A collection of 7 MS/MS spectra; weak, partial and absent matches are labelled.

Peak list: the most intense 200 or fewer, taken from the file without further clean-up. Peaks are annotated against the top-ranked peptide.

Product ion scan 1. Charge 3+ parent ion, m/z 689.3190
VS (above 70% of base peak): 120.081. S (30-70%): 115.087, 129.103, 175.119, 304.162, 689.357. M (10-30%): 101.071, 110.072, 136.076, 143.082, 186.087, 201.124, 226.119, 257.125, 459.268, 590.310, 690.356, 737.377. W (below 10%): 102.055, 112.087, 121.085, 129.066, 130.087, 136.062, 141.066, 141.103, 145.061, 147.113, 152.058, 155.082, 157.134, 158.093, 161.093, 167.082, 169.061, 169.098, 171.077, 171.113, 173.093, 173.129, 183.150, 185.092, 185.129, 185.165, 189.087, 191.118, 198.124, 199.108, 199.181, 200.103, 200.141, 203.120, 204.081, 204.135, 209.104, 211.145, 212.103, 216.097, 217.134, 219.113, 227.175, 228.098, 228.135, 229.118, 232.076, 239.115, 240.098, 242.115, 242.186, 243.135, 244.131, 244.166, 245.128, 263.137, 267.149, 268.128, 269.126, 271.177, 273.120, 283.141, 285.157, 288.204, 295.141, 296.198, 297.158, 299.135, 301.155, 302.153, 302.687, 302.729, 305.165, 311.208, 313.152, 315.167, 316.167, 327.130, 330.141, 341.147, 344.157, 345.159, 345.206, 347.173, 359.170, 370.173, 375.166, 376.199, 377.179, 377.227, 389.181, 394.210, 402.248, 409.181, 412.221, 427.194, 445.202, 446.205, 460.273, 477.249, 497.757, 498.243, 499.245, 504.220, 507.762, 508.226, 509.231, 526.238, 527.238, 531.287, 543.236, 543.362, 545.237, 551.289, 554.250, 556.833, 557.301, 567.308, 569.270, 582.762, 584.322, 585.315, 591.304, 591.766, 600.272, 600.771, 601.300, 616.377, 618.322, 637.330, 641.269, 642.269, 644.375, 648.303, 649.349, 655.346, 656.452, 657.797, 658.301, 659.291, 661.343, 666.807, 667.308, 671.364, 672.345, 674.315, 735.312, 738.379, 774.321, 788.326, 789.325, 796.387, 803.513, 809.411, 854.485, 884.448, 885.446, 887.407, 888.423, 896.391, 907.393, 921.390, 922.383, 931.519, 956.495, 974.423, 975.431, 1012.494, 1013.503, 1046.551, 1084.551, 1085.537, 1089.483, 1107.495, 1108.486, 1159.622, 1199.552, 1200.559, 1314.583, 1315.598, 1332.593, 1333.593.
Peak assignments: 175.119 y1 +R, 288.204 y2 +I, 402.248 y3 +N, 459.268 y4 +G, 590.310 y5 +M, 737.377 y6 +F, 884.448 y7 +F, 1012.494 y9 +GA, 242.186 b2 +KL, 907.393 b8, 591.766 b11(2+) +FGA, 158.093 y1-17, 271.177 y2-17, 498.243 y9-17(2+), 1199.552 y11-17, 311.208 b3-18, 655.346 b6-98, 735.312 b6-18, 809.411 b8-98, 445.202 b8-18(2+), 956.495 b9-98, 1084.551 b11-98, 582.762 b11-18(2+), 285.157 int GNI, 302.153 int PGF, 359.170 int PGFG, 101.071 imm. Q, 102.055 imm. E, 112.087 imm. R-17, 120.081 imm. F, 121.085 imm. F isotope, 460.273 y4 isotope, 738.379 y6 isotope, 885.446 y7 isotope, 1013.503 y9 isotope, 1200.559 y11-17 isotope
Proposed sequence: KLSEQS(ph)PGFGAFFMGNIR
Match confidence: 0.75
Alternative assignments: KLS(ph)EQSPGFGAFFMGNIR - 0.15
These differ only in where the modification sits.
Precursor neutral mass: 2064.935 Da

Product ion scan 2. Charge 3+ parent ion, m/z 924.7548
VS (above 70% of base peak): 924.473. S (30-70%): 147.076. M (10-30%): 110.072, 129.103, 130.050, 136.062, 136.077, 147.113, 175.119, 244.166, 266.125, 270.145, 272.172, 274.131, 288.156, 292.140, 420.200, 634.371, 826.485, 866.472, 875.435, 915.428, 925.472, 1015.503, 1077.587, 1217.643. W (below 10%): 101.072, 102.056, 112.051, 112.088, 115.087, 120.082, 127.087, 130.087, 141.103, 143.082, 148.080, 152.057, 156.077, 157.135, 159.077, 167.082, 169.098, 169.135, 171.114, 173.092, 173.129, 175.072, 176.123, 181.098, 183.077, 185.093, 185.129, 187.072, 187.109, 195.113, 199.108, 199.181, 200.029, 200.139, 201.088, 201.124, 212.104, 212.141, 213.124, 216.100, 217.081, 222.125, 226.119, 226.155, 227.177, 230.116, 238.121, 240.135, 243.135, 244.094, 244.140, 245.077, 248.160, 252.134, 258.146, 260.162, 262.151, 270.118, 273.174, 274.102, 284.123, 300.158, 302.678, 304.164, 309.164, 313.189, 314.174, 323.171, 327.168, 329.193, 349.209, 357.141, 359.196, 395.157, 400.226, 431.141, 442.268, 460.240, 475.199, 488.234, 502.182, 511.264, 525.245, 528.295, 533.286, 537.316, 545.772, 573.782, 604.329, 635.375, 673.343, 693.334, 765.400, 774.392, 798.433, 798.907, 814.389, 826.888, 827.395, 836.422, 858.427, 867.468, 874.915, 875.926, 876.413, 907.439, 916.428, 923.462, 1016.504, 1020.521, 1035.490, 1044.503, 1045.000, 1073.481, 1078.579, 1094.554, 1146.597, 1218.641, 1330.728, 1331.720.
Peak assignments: 147.113 y1 +K, 248.160 y2 +T, 349.209 y3 +T, 693.334 y6 +SEQ, 1015.503 y9 +PPQ, 175.072 b2 +SS, 288.156 b3 +L, 359.196 b4 +A, 488.234 b5 +E, 129.103 y1-18, 130.087 y1-17, 460.240 y4-17, 270.145 b3-18, 814.389 b9-18, 1044.503 b11-17, 147.076 a2, 260.162 a3, 101.072 imm. Q, 102.056 imm. E, 112.088 imm. R-17, 148.080 a2 isotope, 1016.504 y9 isotope
Proposed sequence: SSLAEVSASQTQNRMS(ph)PPQSEQTTK
Match confidence: 0.55
Alternative assignments: SSLAEVS(ph)ASQTQNRMSPPQSEQTTK - 0.20; SSLAEVSAS(ph)QTQNRMSPPQSEQTTK - 0.10; something unlisted - 0.15
These differ only in where the modification sits.
Precursor neutral mass: 2771.243 Da

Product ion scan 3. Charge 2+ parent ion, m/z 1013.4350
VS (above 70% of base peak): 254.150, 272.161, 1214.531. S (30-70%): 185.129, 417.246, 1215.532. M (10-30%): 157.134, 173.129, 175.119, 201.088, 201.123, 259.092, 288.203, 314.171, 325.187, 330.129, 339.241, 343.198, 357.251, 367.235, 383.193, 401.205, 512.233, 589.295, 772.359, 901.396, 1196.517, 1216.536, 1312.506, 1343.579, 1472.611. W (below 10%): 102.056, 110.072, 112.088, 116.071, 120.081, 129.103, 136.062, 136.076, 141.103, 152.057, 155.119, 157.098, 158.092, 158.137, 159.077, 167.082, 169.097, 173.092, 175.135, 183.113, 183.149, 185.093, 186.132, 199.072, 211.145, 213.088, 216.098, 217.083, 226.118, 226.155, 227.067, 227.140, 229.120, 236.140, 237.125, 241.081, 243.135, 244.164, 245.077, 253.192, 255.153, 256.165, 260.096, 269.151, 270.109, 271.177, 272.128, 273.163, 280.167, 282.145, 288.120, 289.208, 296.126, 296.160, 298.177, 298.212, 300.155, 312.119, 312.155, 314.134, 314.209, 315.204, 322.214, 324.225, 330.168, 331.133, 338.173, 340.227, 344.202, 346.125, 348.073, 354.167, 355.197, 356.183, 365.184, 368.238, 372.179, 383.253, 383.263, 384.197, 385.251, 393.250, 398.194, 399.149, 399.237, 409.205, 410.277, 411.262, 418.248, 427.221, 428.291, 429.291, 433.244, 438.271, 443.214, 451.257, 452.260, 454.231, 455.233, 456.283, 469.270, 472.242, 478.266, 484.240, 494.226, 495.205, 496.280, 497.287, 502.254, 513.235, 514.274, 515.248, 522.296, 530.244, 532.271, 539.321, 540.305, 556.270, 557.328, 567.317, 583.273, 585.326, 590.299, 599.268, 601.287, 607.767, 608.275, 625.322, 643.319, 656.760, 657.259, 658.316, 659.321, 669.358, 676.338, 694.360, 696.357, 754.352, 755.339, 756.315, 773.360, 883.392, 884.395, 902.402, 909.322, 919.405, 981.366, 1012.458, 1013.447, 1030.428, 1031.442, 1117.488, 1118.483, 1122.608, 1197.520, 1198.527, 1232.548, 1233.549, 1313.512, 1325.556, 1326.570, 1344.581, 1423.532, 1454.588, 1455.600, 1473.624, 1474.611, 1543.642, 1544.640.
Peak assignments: 175.119 y1 +R, 288.203 y2 +L, 417.246 y3 +E, 532.271 y4 +D, 589.295 y5 +G, 1312.506 y11, 656.760 y11(2+), 185.129 b2 +LA, 272.161 b3 +S, 456.283 b5 +LA, 585.326 b6 +E, 158.092 y1-17, 271.177 y2-17, 399.237 y3-18, 515.248 y4-17, 658.316 y6-98, 772.359 y7-98, 901.396 y8-98, 981.366 y8-18, 1117.488 y10-98, 1214.531 y11-98, 607.767 y11-98(2+), 1343.579 y12-98, 1423.532 y12-18, 1472.611 y13-98, 1543.642 y14-98, 254.150 b3-18, 367.235 b4-18, 438.271 b5-18, 567.317 b6-18, 696.357 b7-18, 157.134 a2, 244.164 a3, 428.291 a5, 557.328 a6, 157.098 int PS-28, 159.077 int AS, 167.082 int PS-18, 173.092 int AE-28, 173.129 int SL-28, 183.113 int SL-18, 185.093 int PS, 199.072 int SE-18, 201.088 int AE, 201.123 int SL, 217.083 int SE, 227.067 int DE-18, 241.081 int EE-18, 243.135 int EL, 245.077 int DE, 259.092 int EE, 296.126 int EPS-18, 296.160 int LAE-18, 312.119 int AEE-18, 314.134 int EPS, 314.171 int LAE, 330.129 int AEE, 343.198 int ASLA, 346.125 int SEE, 401.205 int SLAE, 443.214 int LAEE, 102.056 imm. E, 112.088 imm. R-17, 158.137 a2 isotope, 186.132 b2 isotope, 255.153 b3-18 isotope, 260.096 int EE isotope, 273.163 b3 isotope, 289.208 y2 isotope, 331.133 int AEE isotope, 344.202 int ASLA isotope, 368.238 b4-18 isotope, 418.248 y3 isotope, 429.291 a5 isotope, 590.299 y5 isotope, 657.259 y11(2+) isotope, 659.321 y6-98 isotope, 773.360 y7-98 isotope, 902.402 y8-98 isotope, 1118.483 y10-98 isotope, 1215.532 y11-98 isotope, 1216.536 y11-98 2nd isotope, 1313.512 y11 isotope, 1344.581 y12-98 isotope, 1473.624 y13-98 isotope, 1544.640 y14-98 isotope
Proposed sequence: LASLAEEPSEENS(ph)GDELR
Match confidence: 0.99
Alternative assignments: none in contention
Formula: C79H129N22O38P | Share of listed intensity explained: 70% | Precursor neutral mass: 2024.855 Da | Order taken from the database: L1-A2, L4-A5, P8-S13

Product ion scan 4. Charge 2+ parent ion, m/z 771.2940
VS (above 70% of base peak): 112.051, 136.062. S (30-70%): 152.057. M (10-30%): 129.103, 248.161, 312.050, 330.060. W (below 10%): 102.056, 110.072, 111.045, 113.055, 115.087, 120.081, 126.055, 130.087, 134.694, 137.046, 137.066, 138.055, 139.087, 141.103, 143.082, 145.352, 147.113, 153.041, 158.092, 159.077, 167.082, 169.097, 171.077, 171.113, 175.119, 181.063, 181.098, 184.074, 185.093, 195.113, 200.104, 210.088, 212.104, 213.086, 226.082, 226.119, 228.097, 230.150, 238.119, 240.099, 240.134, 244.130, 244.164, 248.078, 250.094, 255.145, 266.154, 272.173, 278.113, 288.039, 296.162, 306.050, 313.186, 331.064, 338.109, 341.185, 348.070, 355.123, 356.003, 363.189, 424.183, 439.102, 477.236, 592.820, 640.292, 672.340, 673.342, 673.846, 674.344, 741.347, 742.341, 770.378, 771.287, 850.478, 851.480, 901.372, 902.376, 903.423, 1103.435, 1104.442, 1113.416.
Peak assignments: 147.113 y1 +K, 248.161 y2 +T, 363.189 y3 +D, 477.236 y4 +N, 640.292 y5 +Y, 741.347 y6 +T, 901.372 y7 +C(cam), 1103.435 y9 +SD, 171.113 b2 +LG, 338.109 b3 +S(ph), 129.103 y1-18, 130.087 y1-17, 230.150 y2-18, 240.134 b3-98, 341.185 b4-98, 902.376 y7 isotope, 1104.442 y9 isotope
Proposed sequence: LGS(ph)TSDC(cam)TYNDTK
Match confidence: 0.85
Alternative assignments: LGST(ph)SDC(cam)TYNDTK - 0.15
These differ only in where the modification sits.
Formula: C58H93N16O29PS | Share of listed intensity explained: 17% | Precursor neutral mass: 1540.573 Da | Order taken from the database: L1-G2, S5-D6

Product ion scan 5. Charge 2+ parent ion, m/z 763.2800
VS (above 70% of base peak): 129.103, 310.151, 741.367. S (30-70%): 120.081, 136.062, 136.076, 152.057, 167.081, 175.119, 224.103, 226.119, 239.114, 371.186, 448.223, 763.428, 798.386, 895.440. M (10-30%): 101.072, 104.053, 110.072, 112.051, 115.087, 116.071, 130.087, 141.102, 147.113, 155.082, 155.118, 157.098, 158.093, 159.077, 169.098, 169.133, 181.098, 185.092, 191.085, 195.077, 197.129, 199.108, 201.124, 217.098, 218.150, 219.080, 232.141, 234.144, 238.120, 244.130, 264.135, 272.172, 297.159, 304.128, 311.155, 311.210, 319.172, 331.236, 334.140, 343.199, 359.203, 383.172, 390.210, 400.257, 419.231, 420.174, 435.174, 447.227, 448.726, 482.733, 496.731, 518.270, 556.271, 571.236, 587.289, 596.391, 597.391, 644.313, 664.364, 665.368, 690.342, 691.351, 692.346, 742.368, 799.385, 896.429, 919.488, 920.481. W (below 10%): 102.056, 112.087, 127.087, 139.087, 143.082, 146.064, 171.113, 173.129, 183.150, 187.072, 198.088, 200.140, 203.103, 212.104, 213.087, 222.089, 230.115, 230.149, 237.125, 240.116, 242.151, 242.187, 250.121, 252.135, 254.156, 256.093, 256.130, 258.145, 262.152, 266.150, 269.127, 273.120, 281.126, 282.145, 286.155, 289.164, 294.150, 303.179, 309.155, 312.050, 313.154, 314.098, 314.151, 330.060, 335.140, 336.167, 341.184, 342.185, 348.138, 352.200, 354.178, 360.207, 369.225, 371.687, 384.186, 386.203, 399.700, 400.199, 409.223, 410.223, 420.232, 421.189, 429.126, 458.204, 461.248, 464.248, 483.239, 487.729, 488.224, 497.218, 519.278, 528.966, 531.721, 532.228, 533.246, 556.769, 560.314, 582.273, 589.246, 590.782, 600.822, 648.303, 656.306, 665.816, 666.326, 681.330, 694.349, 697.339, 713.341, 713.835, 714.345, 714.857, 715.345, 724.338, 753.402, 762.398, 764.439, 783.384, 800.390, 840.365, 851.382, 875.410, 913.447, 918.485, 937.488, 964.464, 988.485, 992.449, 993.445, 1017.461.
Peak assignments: 175.119 y1 +R, 232.141 y2 +G, 319.172 y3 +S, 390.210 y4 +A, 461.248 y5 +A, 518.270 y6 +G, 420.174 y9(2+) +PGS(ph), 219.080 b2 +MS, 158.093 y1-17, 587.289 y7-98, 294.150 y7-98(2+), 644.313 y8-98, 741.367 y9-98, 371.186 y9-98(2+), 798.386 y10-98, 399.700 y10-98(2+), 895.440 y11-98, 448.223 y11-98(2+), 531.721 y12-98(2+), 348.138 b3-18, 435.174 b4-98, 589.246 b6-98, 191.085 a2, 212.104 int GPG, 230.115 int AAS, 252.135 int PGP, 309.155 int PGPG, 104.053 imm. M, 112.087 imm. R-17, 120.081 imm. F, 371.687 y9-98(2+) isotope, 400.199 y10-98(2+) isotope, 448.726 y11-98(2+) isotope, 519.278 y6 isotope, 742.368 y9-98 isotope, 799.385 y10-98 isotope, 800.390 y10-98 2nd isotope
Proposed sequence: MSFS(ph)PGPGS(ph)GAASGR
Match confidence: 0.95
Alternative assignments: none in contention
Formula: C56H90N18O26P2S | Share of listed intensity explained: 29% | Precursor neutral mass: 1524.545 Da | Order taken from the database: M1-S2, F3-G6, P7-S9

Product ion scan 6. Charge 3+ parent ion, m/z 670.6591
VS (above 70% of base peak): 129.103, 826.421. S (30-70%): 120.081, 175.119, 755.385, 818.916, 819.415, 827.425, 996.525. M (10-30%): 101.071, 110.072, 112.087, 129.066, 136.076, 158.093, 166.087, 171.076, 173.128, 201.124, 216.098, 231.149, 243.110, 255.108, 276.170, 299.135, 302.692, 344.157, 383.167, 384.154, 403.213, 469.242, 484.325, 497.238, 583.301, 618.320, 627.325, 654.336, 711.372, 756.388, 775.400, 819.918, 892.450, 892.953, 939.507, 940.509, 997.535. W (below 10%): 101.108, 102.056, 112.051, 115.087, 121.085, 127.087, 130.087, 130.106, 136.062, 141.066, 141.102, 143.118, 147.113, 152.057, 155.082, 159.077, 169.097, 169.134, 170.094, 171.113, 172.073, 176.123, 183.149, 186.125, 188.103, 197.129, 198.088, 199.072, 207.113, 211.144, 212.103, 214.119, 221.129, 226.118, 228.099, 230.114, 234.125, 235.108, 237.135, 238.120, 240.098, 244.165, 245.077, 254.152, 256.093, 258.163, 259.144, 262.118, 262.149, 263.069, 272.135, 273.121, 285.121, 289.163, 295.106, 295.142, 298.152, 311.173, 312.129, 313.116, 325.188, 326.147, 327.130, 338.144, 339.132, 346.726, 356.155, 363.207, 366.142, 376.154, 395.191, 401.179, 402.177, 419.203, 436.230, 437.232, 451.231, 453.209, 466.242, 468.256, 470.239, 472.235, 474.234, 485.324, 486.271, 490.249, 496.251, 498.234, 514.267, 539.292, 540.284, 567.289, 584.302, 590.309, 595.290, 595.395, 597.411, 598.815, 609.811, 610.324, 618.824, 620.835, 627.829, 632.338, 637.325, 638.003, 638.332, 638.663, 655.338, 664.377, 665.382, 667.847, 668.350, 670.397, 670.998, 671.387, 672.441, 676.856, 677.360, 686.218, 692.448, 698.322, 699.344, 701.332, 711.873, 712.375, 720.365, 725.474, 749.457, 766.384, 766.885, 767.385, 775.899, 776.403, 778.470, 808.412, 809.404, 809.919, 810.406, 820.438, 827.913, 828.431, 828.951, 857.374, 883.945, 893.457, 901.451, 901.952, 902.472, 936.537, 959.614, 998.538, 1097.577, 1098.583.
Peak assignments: 175.119 y1 +R, 403.213 y3 +PM, 276.170 b2 +KF, 363.207 b3 +S, 677.360 b6 +QSV, 158.093 y1-17, 472.235 y4-98, 698.322 y6-98, 618.320 y12-98(2+), 667.847 y13-98(2+), 711.372 y14-98(2+), 775.400 y15-98(2+), 818.916 y16-98(2+), 892.450 y17-98(2+), 258.163 b2-18, 259.144 b2-17, 474.234 b4-17, 755.385 b15-98(2+), 101.108 a1, 638.003 parent-98(3+), 212.103 int GPG, 226.118 int PGA, 254.152 int VGP, 311.173 int VGPG, 325.188 int PGAV, 101.071 imm. Q, 102.056 imm. E, 112.087 imm. R-17, 120.081 imm. F, 121.085 imm. F isotope, 176.123 y1 isotope, 618.824 y12-98(2+) isotope, 638.332 parent-98(3+) isotope, 638.663 parent-98(3+) 2nd isotope, 711.873 y14-98(2+) isotope, 712.375 y14-98(2+) 2nd isotope, 775.899 y15-98(2+) isotope, 776.403 y15-98(2+) 2nd isotope, 819.415 y16-98(2+) isotope, 819.918 y16-98(2+) 2nd isotope, 892.953 y17-98(2+) isotope, 893.457 y17-98(2+) 2nd isotope
Proposed sequence: KFSQSVGPGAVRPES(ph)PMR
Match confidence: 0.85
Alternative assignments: something unlisted - 0.15
Formula: C83H137N26O28PS | Share of listed intensity explained: 31% | Precursor neutral mass: 2008.955 Da | Order taken from the database: K1-F2, Q4-V6, G7-S15, P16-M17

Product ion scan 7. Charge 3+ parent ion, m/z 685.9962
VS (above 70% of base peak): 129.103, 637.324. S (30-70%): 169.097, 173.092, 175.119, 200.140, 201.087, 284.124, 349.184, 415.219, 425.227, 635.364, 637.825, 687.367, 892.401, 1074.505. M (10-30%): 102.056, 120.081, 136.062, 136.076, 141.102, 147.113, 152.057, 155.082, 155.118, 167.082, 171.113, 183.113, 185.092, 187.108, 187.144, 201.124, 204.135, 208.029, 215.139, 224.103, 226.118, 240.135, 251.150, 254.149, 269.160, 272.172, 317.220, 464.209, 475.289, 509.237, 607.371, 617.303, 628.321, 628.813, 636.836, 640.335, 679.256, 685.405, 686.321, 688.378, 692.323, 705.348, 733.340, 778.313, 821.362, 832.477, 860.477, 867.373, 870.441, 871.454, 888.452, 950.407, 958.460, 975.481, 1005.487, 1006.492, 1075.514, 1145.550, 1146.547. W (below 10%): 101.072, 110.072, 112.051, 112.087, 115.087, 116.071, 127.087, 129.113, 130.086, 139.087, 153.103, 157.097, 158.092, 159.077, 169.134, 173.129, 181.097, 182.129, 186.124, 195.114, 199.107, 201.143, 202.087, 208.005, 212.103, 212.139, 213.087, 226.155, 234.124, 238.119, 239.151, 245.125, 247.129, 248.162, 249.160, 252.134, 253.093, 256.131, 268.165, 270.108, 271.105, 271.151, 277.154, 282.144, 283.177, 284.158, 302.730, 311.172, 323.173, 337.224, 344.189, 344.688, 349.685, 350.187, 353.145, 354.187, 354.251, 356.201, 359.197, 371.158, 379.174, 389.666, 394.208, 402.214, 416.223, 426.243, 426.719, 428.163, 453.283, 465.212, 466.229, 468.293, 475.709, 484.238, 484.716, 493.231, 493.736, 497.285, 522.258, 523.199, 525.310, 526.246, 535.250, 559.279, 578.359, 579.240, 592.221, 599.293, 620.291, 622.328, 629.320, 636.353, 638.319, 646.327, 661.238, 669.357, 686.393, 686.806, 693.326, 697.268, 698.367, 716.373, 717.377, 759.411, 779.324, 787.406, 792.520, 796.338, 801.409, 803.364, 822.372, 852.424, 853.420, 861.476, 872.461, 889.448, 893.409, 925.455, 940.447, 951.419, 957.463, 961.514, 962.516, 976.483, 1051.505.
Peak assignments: 147.113 y1 +K, 204.135 y2 +G, 317.220 y3 +L, 475.289 y5 +GT, 344.189 y7(2+) +PD, 801.409 y8 +N, 888.452 y9 +S, 975.481 y10 +S, 271.151 b2 +RN, 523.199 b4 +T(ph)A, 697.268 b6 +SS, 796.338 b7 +V, 867.373 b8 +A, 484.716 b9(2+) +T, 129.103 y1-18, 130.086 y1-17, 186.124 y2-18, 187.108 y2-17, 201.124 y4-17(2+), 669.357 y7-18, 957.463 y10-18, 958.460 y10-17, 354.187 b3-98, 425.227 b4-98, 592.221 b5-18, 599.293 b6-98, 679.256 b6-18, 698.367 b7-98, 389.666 b7-18(2+), 870.441 b9-98, 950.407 b9-18, 475.709 b9-18(2+), 129.113 a1, 112.087 imm. R-17, 889.448 y9 isotope, 976.483 y10 isotope
Proposed sequence: RNT(ph)ASSVATLSSNPDGTLGK
Match confidence: 0.70
Alternative assignments: RNTASSVAT(ph)LSSNPDGTLGK - 0.20; RNTASS(ph)VATLSSNPDGTLGK - 0.05; RNTAS(ph)SVATLSSNPDGTLGK - 0.05
These differ only in where the modification sits.
Precursor neutral mass: 2054.967 Da

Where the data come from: The sample material stems from Neurospora crassa. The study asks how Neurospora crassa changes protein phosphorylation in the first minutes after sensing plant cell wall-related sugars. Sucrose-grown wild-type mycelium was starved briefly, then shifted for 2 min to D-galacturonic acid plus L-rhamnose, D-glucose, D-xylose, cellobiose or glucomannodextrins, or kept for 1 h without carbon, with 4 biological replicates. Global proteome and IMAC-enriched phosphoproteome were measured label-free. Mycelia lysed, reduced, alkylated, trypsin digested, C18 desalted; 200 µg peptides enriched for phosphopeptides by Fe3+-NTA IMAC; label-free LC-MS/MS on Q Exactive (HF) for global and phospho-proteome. The peptides come from proteins digested with trypsin.